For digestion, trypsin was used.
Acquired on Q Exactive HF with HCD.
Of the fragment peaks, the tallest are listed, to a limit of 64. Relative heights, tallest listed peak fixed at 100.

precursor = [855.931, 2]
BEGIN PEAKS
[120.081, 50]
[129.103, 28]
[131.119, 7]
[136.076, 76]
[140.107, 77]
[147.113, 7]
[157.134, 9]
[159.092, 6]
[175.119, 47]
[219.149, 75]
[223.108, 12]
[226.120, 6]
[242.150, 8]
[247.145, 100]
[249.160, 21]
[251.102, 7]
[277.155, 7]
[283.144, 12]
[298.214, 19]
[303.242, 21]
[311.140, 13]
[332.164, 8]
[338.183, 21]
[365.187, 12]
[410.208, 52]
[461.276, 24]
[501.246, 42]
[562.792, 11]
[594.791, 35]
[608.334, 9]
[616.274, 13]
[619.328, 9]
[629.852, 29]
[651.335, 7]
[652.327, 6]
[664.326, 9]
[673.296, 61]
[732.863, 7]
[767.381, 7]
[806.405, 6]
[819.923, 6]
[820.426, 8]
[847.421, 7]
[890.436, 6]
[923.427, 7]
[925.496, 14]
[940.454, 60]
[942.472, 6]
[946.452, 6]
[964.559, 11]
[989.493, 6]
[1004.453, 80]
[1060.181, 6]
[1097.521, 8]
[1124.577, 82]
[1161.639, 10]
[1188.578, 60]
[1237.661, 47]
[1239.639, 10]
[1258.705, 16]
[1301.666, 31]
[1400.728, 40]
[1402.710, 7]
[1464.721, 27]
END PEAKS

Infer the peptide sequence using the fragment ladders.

Precursor: m/z 855.931; charge: 2+; neutral mass: 1709.847 Da.

y ions: C-terminus first, starting mass water plus a proton (19.018):
y1 175.119: +156.101 = R
y2 338.183: +163.064 = Y
y3 501.246: +163.063 = Y
y4 616.274: +115.028 = D
y5 673.296: +57.022 = G
y? 1004.453: +331.157 = a stretch that the mass alone does not identify
y? 1188.578: +184.125 = a gap that may be A + L/I (this step gives no order)
y? 1301.666: +113.088 = L/I
y? 1464.721: +163.055 = Y
The last y ion falls 246.13 short of MH+, which corresponds to a gap that may be F + V (this step gives no order)

Start at 1.007 (a proton) and follow the b series from the N-terminus:
b2 247.145: +246.138 = a gap that may be F + V (this step gives no order)
b3 410.208: +163.063 = Y

Combined: <246.138>YL<184.125><331.157>GDYYR. These steps give only the mass of each gap. Read L as L or I.

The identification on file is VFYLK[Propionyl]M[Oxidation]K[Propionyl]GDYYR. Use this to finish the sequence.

246.138 Da is VF, whose residues add up to 246.137.
184.125 Da is K[Propionyl], whose residues add up to 184.121.
331.157 Da is M[Oxidation]K[Propionyl], whose residues add up to 331.157.
Whole peptide: calculated 1709.849 Da, measured 1709.847.

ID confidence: 90%
Peak labels: {"y1": 175.119, "y2": 338.183, "y3": 501.246, "y4": 616.274, "y5": 673.296, "y7": 1004.453, "y8": 1188.578, "y8^2": 594.791, "y9": 1301.666, "y9^2": 651.335, "y10": 1464.721, "y10^2": 732.863, "y11^2": 806.405, "b2": 247.145, "b3": 410.208, "y7-CH4SO": 940.454, "y8-CH4SO": 1124.577, "y8-CH4SO^2": 562.792, "y9-CH4SO": 1237.661, "y10-CH4SO": 1400.728, "a2": 219.149, "p-NH3^2": 847.421, "internal-K[Propionyl]G": 242.150, "internal-YL-CO": 249.160, "internal-YL": 277.155, "internal-FY-CO": 283.144, "internal-LK[Propionyl]": 298.214, "internal-FY": 311.140, "internal-K[Propionyl]M[Oxidation]": 332.164, "internal-YLK[Propionyl]": 461.276, "immonium F": 120.081, "immonium Y": 136.076}